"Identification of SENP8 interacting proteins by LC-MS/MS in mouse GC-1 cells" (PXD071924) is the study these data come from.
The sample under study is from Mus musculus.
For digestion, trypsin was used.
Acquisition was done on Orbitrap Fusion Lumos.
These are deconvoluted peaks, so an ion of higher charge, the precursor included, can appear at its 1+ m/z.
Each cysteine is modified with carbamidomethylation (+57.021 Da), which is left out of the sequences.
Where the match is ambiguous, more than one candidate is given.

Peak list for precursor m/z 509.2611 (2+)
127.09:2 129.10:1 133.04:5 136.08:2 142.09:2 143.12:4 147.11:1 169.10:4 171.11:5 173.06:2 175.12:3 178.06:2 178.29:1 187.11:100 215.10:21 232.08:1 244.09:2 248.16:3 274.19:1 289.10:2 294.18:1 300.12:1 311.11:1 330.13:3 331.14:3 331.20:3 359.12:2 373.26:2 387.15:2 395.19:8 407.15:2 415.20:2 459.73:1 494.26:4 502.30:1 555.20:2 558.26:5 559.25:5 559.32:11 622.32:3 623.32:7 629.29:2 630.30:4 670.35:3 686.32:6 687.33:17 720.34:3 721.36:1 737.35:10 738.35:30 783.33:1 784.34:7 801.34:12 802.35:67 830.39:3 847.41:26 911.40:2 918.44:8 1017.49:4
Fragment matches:
175.12 → y1 +R
274.19 → y2 +V
373.26 → y3 +V
502.30 → y4 +E
559.32 → y5 +G
847.41 → y7 +CQ
918.44 → y8 +A
459.73 → y8²⁺
171.11 → b2 +VA
331.14 → b3 +C
670.35 → y6-NH3
830.39 → y7-NH3
415.20 → y7-H2O²⁺
143.12 → a2
133.04 → immonium C(cam)
Hits:
#1 VACQGEVVR (99%)
Precursor mass error: +0.3 ppm
Bonds covered: 8 of 8
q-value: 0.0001
Organism: Mus musculus